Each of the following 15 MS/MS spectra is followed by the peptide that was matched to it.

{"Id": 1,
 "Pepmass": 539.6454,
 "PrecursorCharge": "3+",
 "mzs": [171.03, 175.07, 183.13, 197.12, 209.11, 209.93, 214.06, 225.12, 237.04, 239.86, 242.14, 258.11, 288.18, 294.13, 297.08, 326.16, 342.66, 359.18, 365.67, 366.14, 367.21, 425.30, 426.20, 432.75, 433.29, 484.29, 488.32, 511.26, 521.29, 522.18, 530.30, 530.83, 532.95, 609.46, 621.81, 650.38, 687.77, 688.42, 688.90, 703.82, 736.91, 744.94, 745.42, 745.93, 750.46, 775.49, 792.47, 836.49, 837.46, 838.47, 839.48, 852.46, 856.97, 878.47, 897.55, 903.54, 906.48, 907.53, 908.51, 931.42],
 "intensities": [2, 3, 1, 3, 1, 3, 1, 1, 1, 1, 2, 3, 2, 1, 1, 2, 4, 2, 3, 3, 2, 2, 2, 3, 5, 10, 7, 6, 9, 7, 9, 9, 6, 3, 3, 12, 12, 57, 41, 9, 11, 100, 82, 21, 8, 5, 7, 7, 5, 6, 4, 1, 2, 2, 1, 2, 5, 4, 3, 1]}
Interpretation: KLGGNIRLDLAQYR
Certainty: 90%
Modifications: none
Source protein: ATP synthase subunit alpha (atpA, A0A1E7YX58)
Fragment annotation:
mz,ion
744.94,y13^2
688.42,y12^2
650.38,y5
484.29,b9^2
175.07,y1
878.47,y7

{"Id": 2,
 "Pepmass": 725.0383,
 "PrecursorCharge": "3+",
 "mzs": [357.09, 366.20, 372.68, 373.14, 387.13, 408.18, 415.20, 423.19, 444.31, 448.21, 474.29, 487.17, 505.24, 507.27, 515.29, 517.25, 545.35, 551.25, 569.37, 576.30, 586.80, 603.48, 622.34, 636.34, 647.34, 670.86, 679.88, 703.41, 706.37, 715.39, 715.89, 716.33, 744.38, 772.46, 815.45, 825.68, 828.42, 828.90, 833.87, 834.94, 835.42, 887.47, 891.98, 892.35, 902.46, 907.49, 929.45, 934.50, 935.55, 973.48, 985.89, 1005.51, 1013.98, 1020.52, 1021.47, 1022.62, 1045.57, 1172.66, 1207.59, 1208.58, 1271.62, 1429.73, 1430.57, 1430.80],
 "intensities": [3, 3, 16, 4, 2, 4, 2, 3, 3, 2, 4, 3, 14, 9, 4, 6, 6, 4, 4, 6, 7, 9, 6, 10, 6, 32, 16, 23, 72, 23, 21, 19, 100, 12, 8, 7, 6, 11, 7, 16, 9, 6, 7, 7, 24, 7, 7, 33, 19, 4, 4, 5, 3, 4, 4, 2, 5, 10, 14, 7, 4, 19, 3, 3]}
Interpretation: APQPLPVPQEDVSAPAAGSWR
Certainty: 99%
Modifications: none
Source protein: Carboxysome shell protein (BAE27_10680, A0A1E7YL28)
Fragment annotation:
mz,ion
744.38,y7
706.37,b14-18^2
670.86,b13-18^2
902.46,y9
703.41,b7
715.39,b14^2
1429.73,b14
372.68,y7^2
679.88,b13^2
834.94,b17^2
505.24,y4
772.46,a8
636.34,b12^2
1172.66,b11
507.27,b5
815.45,y8
833.87,y16^2
586.80,b11^2
576.30,y5
647.34,y6
408.18,y8^2
1271.62,b12
487.17,y4-18
1430.57,b14 iso1
366.20,a4
448.21,y3

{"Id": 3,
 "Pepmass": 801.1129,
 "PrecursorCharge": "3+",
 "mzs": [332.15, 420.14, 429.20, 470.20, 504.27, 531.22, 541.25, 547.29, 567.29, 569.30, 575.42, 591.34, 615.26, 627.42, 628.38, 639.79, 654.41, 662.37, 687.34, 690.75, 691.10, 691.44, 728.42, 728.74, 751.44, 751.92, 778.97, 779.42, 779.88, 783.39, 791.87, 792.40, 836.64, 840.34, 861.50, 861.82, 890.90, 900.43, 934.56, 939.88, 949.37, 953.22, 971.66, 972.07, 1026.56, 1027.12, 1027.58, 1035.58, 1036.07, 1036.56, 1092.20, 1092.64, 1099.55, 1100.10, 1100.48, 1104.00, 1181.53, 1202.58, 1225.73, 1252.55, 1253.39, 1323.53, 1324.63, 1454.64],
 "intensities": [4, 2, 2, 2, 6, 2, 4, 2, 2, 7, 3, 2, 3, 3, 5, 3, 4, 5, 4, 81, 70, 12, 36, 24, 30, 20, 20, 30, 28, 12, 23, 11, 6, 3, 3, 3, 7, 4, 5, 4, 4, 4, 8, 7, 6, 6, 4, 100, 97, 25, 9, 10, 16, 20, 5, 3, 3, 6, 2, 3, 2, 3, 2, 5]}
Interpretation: AFLPGSLVDVRPVRDVAYLEGK
Certainty: 90%
Modifications: none
Source protein: 30S ribosomal protein S1 (BAE27_06585, A0A1E7YN56)
Fragment annotation:
mz,ion
1036.07,y19^2
691.10,y19^3
728.42,y20^3
779.42,y7
751.44,y13^2
1099.55,b20^2
1092.20,y20^2
971.66,a10
662.37,y6-18
900.43,b9
332.15,b3
1252.55,b12
861.50,b16^2
575.42,y10^2
591.34,y5-18
1253.39,b12 iso1

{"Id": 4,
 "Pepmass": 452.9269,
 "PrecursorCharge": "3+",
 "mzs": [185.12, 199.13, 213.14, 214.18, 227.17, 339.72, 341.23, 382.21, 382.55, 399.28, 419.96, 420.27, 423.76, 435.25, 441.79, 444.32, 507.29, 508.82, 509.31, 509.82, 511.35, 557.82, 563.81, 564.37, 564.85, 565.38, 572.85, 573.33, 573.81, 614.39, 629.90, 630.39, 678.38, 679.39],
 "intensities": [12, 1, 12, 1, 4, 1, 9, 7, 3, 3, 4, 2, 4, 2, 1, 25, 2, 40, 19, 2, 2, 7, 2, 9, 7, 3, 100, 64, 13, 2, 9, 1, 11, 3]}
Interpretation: VLQGIPMSRVEK
Certainty: 90%
Modifications: none
Fragment annotation:
mz,ion
572.85,y10^2
508.82,y9^2
213.14,b2
185.12,a2
341.23,b3
423.76,y7^2
563.81,y10-18^2
511.35,b5

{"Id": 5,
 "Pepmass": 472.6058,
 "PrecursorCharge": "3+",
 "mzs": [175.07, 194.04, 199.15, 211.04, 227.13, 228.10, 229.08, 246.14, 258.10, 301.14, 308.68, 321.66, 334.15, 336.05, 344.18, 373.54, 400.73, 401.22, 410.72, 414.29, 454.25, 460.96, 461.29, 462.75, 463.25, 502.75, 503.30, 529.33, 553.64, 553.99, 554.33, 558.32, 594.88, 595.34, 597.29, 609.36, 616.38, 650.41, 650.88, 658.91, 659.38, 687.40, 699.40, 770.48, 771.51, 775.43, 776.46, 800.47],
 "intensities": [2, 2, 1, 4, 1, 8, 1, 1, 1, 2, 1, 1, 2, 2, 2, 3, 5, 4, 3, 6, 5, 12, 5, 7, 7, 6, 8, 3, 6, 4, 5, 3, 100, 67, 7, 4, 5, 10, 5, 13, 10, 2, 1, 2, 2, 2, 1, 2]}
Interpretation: M(ox)LRGVNILADAVK
Certainty: 90%
Modifications: oxidation on M1
Source protein: Chaperonin GroEL (groEL, A0A1E7YW66)
Fragment annotation:
mz,ion
659.38,a6
503.30,y5
228.10,y2-18
616.38,y6
400.73,b7^2
344.18,b6^2
687.40,b6

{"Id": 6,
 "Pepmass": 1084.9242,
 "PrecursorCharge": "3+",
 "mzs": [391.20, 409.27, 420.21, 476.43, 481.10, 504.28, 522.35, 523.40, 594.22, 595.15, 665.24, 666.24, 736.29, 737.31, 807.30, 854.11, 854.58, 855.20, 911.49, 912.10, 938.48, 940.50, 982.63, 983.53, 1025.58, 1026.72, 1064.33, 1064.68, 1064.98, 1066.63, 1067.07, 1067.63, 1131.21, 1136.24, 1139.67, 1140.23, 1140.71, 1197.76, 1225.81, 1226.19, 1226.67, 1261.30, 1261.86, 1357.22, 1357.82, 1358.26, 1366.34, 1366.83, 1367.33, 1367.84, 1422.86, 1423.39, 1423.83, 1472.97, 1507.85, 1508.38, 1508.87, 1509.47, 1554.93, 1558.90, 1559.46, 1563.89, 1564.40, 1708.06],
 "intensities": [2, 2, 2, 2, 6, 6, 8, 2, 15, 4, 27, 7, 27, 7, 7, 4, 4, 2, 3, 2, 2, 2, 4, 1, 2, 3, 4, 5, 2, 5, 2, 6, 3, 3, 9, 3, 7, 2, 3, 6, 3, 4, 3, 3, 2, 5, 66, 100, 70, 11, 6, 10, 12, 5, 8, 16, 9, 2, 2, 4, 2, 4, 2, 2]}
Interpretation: HTAVIPIAGDQITNDIALGLRTPPAEAEQIK
Certainty: 90%
Modifications: none
Source protein: Cell division protein FtsA (ftsA, A0A1E7YTM9)
Fragment annotation:
mz,ion
1366.34,y26^2
1139.67,y21^2
1507.85,y29^2
522.35,b5
1422.86,y27^2
504.28,b5-18
1261.30,y24^2
854.11,y16^2
982.63,y9
1225.81,y23^2
1136.24,b22^2
409.27,b4
391.20,b4-18
523.40,b5 iso1
983.53,y9 iso1

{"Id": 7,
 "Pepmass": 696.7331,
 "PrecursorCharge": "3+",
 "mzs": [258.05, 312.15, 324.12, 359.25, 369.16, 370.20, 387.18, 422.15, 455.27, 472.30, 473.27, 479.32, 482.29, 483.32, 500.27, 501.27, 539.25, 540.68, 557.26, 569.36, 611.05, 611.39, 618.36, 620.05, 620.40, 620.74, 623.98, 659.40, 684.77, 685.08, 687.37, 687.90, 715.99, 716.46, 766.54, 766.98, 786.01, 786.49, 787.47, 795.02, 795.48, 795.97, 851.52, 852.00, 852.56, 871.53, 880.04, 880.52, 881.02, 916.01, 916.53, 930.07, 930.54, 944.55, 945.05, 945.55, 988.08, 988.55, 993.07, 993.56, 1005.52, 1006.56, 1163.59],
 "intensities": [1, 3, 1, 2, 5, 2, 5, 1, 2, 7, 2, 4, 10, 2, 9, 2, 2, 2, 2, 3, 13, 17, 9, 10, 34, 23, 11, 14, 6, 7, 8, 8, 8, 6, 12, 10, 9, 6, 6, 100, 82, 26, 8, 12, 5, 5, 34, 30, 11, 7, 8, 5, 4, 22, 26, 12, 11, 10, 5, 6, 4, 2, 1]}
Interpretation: LSEGIGTIAAAFYPKPVVVR
Certainty: 99%
Modifications: none
Source protein: Phosphoenolpyruvate synthase (BAE30_06390, A0A1E7YWU0)
Fragment annotation:
mz,ion
795.02,y15^2
880.04,y17^2
944.55,y18^2
659.40,y12^2 or y19^3
852.00,y16^2
766.54,y14^2
623.98,y11^2
988.08,y19^2
482.29,b5-18
786.01,y15-18^2
500.27,b5
687.37,b14-18^2
715.99,y13^2
472.30,y4
369.16,b4-18
387.18,b4
479.32,y8^2
312.15,b3-18
569.36,y5
501.27,b5 iso1
483.32,b5-18 iso1
370.20,b4-18 iso1
473.27,y4 iso1

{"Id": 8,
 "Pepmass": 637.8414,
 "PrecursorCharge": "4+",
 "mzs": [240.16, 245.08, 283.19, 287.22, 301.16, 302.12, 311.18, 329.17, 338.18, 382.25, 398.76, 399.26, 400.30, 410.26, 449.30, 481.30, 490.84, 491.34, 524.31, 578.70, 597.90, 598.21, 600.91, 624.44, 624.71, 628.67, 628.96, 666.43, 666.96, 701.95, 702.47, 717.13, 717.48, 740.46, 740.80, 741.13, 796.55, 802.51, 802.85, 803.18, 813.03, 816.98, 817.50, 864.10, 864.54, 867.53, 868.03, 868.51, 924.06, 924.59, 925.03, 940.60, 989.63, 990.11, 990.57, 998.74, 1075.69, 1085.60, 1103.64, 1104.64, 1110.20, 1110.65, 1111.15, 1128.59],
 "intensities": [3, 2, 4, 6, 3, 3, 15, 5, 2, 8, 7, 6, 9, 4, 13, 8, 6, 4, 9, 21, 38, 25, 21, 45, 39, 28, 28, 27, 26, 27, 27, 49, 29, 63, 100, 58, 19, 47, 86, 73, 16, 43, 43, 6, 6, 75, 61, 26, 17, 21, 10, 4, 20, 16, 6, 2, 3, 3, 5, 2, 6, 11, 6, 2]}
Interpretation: FVYGKRYLDNPDAVPIDPVELK
Certainty: 85%
Modifications: none
Source protein: Phosphatidylinositol kinase (BAE30_01640, A0A1E7Z1L7)
Fragment annotation:
mz,ion
628.96,b10^2
598.21,y11^2
796.55,y7-17
449.30,b4-18
382.25,a3
410.26,b3

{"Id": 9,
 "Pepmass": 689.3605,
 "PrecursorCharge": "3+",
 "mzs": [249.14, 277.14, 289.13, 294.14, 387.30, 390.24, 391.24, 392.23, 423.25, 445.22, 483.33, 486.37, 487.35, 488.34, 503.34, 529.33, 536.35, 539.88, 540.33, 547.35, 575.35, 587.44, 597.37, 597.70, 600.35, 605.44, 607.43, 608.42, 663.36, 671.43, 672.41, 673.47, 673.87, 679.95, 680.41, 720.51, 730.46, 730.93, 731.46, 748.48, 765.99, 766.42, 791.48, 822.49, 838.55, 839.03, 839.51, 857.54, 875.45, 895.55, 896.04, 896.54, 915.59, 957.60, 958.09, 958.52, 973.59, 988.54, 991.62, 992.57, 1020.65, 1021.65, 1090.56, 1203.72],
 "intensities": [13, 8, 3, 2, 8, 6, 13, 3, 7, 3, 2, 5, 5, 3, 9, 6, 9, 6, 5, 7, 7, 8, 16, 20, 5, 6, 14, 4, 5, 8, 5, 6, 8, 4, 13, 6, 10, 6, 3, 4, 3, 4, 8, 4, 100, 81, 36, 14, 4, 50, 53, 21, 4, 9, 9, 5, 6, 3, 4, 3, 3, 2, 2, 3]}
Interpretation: YLNPEAREPEFIALFTR
Certainty: 99%
Modifications: none
Fragment annotation:
mz,ion
838.55,y14^2
895.55,y15^2
597.70,y15^3
607.43,y5
249.14,a2
391.24,b3
730.46,b12^2
536.35,y4
673.87,b11^2
277.14,b2
423.25,y3
547.35,y9^2
973.59,b8
720.51,y6
608.42,y5 iso1
822.49,b14^2
765.99,b13^2
392.23,b3 iso1

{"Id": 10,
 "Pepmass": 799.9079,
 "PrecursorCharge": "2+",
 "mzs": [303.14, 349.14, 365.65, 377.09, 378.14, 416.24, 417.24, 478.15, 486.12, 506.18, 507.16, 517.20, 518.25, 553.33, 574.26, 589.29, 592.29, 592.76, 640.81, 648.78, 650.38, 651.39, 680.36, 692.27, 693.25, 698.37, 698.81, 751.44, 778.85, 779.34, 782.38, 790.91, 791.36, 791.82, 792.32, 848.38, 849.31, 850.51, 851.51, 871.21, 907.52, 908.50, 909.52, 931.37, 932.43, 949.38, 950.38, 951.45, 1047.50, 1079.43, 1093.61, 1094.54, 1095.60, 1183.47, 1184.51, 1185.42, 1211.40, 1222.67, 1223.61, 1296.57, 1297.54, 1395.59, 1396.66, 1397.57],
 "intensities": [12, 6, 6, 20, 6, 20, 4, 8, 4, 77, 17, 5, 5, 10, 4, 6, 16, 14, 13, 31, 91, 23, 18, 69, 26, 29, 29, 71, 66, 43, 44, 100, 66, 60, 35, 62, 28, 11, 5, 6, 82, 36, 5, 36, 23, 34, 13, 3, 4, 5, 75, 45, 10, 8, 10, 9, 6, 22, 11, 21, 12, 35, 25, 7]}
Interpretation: (pyro)-QQHEWGVTPHLVGK
Certainty: 99%
Modifications: cyclisation to pyroglutamate on the N-terminus
Fragment annotation:
mz,ion
790.91,precursor-18^2
650.38,y6
907.52,y9
506.18,b4
1093.61,y10
751.44,y7
692.27,b5
848.38,b7
1094.54,y10 iso1
908.50,y9 iso1
931.37,b8-18
1395.59,b12
949.38,b8
648.78,b11^2
698.37,b12^2
849.31,b7 iso1
693.25,b5 iso1
1396.66,b12 iso1
932.43,b8-18 iso1
651.39,y6 iso1
1222.67,y11
1296.57,b11
416.24,y4
377.09,b3
680.36,y12^2
507.16,b4 iso1
592.29,b10^2
950.38,b8 iso1
303.14,y3
1297.54,b11 iso1
850.51,y8
1223.61,y11 iso1
553.33,y5
478.15,a4
1183.47,b10
349.14,a3
378.14,b3 iso1
851.51,y8 iso1
417.24,y4 iso1

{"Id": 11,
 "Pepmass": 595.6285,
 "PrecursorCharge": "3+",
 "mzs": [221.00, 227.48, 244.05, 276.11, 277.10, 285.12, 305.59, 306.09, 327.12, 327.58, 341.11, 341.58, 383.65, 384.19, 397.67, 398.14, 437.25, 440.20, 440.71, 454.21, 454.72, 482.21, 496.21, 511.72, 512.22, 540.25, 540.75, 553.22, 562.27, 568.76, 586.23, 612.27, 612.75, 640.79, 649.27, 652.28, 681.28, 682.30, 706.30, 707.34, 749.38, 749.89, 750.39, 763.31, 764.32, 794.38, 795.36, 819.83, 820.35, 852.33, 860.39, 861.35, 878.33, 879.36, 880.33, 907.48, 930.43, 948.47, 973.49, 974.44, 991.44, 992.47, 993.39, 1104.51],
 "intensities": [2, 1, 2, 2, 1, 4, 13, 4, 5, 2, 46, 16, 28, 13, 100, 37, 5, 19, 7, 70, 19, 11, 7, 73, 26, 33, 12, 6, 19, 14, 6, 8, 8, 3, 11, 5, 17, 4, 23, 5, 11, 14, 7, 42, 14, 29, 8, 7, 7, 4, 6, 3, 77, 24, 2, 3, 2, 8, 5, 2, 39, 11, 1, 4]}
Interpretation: RMGHAGAIIDGGSGSAAEK
Certainty: 99%
Modifications: none
Source protein: Succinate--CoA ligase [ADP-forming] subunit alpha (sucD, A0A1E7YTK5)
Fragment annotation:
mz,ion
397.67,b8^2
878.33,y10
511.72,b10^2
454.21,b9^2
341.11,b7^2
763.31,y9
991.44,y11
540.25,b11^2
794.38,b8
879.36,y10 iso1
706.30,y8
562.27,y6
681.28,b7
764.32,y9 iso1
568.76,b12^2
305.59,b6^2
649.27,y7
482.21,b4
992.47,y11 iso1
749.38,y17^2
795.36,b8 iso1
612.27,b13^2
819.83,b18^2
496.21,y11^2
553.22,b5
860.39,y10-18
707.34,y8 iso1
973.49,y11-18
327.12,b3-18
652.28,y15^2
682.30,b7 iso1
1104.51,y12
640.79,b14^2
907.48,b9
974.44,y11-18 iso1
276.11,y2

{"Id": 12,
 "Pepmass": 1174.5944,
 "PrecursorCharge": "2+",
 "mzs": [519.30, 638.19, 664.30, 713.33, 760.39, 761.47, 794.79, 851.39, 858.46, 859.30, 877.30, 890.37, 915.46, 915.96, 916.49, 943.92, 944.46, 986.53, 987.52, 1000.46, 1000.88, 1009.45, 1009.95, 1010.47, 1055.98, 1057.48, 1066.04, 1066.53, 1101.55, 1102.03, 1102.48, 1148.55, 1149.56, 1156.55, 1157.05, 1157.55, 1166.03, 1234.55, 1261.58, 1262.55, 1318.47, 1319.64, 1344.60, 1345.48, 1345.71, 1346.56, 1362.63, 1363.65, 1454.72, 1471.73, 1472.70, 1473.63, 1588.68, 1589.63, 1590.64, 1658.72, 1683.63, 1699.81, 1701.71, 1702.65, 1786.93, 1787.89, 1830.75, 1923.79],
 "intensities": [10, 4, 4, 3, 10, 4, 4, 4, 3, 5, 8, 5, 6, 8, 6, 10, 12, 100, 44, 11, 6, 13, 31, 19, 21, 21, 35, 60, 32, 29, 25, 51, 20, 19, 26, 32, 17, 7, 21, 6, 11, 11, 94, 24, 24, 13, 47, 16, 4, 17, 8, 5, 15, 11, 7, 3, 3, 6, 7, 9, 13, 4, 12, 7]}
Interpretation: HTWHSVERDLTPELQGMLAK
Certainty: 99%
Modifications: none
Source protein: Large ribosomal subunit protein uL30 (rpmD, A0A1E7YQP7)
Fragment annotation:
mz,ion
986.53,y9
1344.60,b11-18
1148.55,b9
1362.63,b11
987.52,y9 iso1
1066.04,b18^2
1101.55,b19^2
1009.95,b17^2
1345.48,b11-18 iso1
1055.98,y18^2
1261.58,b10
1149.56,b9 iso1
1471.73,y13
1363.65,b11 iso1
1588.68,b13
1786.93,y16
1589.63,b13 iso1
943.92,b16^2
760.39,y7
519.30,y5
1472.70,y13 iso1
877.30,b7
1701.71,b14
915.46,b15^2
1699.81,y15
1262.55,b10 iso1
859.30,b7-18
761.47,y7 iso1
794.79,b13^2
851.39,b14^2
1454.72,y13-17
1787.89,y16 iso1

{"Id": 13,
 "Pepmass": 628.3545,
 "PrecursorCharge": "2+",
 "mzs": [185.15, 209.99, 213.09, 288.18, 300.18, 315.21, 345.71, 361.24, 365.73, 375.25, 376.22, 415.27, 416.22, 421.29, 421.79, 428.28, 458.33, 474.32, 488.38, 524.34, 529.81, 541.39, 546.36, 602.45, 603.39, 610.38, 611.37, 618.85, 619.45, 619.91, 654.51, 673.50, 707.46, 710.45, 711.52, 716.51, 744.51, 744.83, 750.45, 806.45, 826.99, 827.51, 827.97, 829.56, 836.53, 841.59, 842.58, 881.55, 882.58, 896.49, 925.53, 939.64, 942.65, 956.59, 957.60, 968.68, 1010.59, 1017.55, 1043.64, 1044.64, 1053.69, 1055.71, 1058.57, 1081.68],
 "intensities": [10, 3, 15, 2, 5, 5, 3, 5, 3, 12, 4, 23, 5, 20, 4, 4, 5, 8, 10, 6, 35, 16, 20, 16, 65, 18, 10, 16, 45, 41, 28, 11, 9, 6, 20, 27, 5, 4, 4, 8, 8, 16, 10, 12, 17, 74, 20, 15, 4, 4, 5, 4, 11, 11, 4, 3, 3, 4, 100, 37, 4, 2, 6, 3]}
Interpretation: VISDPAANISLR
Certainty: 99%
Modifications: none
Source protein: Capsular biosynthesis protein (BAE27_07365, A0A1E7YMV9)
Fragment annotation:
mz,ion
1043.64,y10
841.59,y8
619.45,precursor-18^2
1044.64,y10 iso1
654.51,b7
415.27,b4
421.29,y8^2
842.58,y8 iso1
602.45,y5
213.09,b2
881.55,b9
375.25,y3
956.59,y9
673.50,y6
185.15,a2
488.38,y4
300.18,b3
416.22,b4 iso1
744.51,y7
882.58,b9 iso1
957.60,y9 iso1
750.45,b8-18
939.64,y9-17
1053.69,a11
376.22,y3 iso1
1081.68,b11
968.68,b10
288.18,y2

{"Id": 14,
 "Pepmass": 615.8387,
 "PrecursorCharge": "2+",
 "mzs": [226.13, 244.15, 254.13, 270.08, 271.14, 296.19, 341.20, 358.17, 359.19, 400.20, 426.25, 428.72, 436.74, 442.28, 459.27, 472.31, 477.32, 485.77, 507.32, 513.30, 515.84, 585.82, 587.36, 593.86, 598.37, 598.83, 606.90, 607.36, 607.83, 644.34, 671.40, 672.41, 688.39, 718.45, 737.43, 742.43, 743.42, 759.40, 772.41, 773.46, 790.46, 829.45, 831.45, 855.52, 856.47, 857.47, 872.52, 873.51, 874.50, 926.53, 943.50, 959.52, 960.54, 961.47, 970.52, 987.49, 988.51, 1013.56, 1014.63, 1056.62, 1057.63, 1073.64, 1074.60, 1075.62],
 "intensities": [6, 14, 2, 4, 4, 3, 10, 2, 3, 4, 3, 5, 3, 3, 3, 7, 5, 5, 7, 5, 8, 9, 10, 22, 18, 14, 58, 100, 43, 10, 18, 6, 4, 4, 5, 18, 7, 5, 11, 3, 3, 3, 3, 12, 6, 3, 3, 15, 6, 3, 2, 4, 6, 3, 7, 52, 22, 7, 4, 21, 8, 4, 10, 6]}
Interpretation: VTSALAGHYRR
Certainty: 99%
Modifications: none
Source protein: Large ribosomal subunit protein uL3 (rplC, A0A1E7YTU7)
Fragment annotation:
mz,ion
606.90,precursor-18^2
1056.62,b10
671.40,y5-17
742.43,y6-17
855.52,y7-17
341.20,b4-18
1057.63,b10 iso1
743.42,y6-17 iso1
472.31,b5
1013.56,y9-17
672.41,y5-17 iso1
856.47,y7-17 iso1
477.32,y3-17
759.40,y6
737.43,b8
1014.63,y9-17 iso1
270.08,b3-18
688.39,y5
359.19,b4
926.53,y8-17
943.50,y8

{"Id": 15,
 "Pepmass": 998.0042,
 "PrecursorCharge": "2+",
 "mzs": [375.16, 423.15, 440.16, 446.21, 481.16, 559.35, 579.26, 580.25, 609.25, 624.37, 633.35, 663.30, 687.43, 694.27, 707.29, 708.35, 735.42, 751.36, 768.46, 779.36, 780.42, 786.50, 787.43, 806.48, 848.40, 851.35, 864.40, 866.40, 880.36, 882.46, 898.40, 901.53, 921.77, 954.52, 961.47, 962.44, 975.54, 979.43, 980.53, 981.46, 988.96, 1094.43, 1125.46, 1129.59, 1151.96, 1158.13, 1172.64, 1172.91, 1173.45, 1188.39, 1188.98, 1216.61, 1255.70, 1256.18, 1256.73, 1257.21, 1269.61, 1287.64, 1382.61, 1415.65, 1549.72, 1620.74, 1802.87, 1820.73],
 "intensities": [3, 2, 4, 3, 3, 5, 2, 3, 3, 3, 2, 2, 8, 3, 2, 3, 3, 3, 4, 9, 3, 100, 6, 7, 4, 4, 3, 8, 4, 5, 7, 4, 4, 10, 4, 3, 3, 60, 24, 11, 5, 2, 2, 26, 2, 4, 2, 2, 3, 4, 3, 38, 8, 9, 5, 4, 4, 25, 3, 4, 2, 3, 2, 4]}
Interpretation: AVDFFQASMPDVQLATVR
Certainty: 99%
Modifications: none
Source protein: Pilus assembly protein PilM (BAE27_14540, A0A1E7YUP9)
Fragment annotation:
mz,ion
786.50,y7
979.43,b9-18
1216.61,y11
1129.59,y10
1287.64,y12
779.36,b7
866.40,b8
687.43,y6
787.43,y7 iso1
559.35,y5
988.96,precursor-18^2
1269.61,y12-18
848.40,b8-18
1820.73,b17
768.46,y7-18
901.53,y8
1415.65,y13
580.25,b5
375.16,y3
708.35,b6
1620.74,b15
446.21,y4
780.42,b7 iso1
751.36,a7
1549.72,b14
1094.43,b10
1802.87,b17-18

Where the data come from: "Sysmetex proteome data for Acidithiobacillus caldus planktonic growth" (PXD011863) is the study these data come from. The sample is from Acidithiobacillus caldus. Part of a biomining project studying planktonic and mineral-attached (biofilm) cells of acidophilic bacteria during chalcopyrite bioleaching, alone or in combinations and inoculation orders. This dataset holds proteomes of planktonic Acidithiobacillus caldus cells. The enzyme used for digestion was trypsin. Spectrometer: LTQ Orbitrap Elite. Expect fragment mass errors of up to 0.5 m/z.